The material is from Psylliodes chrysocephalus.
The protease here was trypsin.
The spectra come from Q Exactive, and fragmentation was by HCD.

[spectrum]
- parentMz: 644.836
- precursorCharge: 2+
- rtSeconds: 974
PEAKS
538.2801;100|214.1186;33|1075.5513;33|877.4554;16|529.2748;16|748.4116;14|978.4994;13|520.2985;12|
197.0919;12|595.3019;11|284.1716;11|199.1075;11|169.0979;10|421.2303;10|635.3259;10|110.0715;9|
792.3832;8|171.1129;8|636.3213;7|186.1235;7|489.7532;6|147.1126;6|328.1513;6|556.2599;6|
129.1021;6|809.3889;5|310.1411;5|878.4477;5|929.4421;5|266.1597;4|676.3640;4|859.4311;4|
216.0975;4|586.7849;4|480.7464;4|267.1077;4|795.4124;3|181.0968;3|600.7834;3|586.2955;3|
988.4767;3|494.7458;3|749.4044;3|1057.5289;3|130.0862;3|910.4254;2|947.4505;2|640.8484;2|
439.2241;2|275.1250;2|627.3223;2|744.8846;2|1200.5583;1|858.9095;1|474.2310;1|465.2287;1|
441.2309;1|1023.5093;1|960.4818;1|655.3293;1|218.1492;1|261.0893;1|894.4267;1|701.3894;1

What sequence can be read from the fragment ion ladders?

Precursor (2+) at m/z 644.836: neutral mass 1287.657 Da.

y series, C-terminal residue first, counted from water plus a proton (19.018):
y1 147.1126: +128.0948 = K
y2 284.1716: +137.0590 = H
y3 421.2303: +137.0587 = H
y4 520.2985: +99.0682 = V
y5 635.3259: +115.0274 = D
y6 748.4116: +113.0857 = L/I
y7 877.4554: +129.0438 = E
y8 978.4994: +101.0440 = T
y9 1075.5513: +97.0519 = P
Going from the last y ion to the whole peptide (MH+): 213.11 = a mass that would fit G + R, or N + V

The steps fix <213.11>PTELDVHHK, where a mass stands for residues that they leave open. Mass does not tell L from I, so L stands for either.

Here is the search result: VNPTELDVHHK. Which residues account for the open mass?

VN accounts for the 213.11 gap (calc. 213.111).
Calculated mass 1287.657 Da; observed 1287.657 Da.

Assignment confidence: 99%
Fragment matches:
- y1+, 147.1126
- y2+, 284.1716
- y3+, 421.2303
- y4+, 520.2985
- y5+, 635.3259
- y6+, 748.4116
- y7+, 877.4554
- y8+, 978.4994
- y8++, 489.7532
- y9+, 1075.5513
- y9++, 538.2801
- y10++, 595.3019
- b2+, 214.1186
- y1-H2O+, 129.1021
- y1-NH3+, 130.0862
- y2-H2O+, 266.1597
- y8-H2O+, 960.4818
- y8-H2O++, 480.7464
- y9-H2O++, 529.2748
- y10-H2O++, 586.2955
- y10-NH3++, 586.7849
- b2-NH3+, 197.0919
- b9-NH3+, 988.4767
- a2+, 186.1235
- p-NH3++, 636.3213
- internal PT-CO, 171.1129
- internal PT-H2O, 181.0968
- internal PT, 199.1075
- internal HH, 275.1250
- internal PTE-H2O, 310.1411
- internal PTE, 328.1513
- internal PTEL, 441.2309
- internal PTELD, 556.2599
- internal PTELDV, 655.3293
- imm H, 110.0715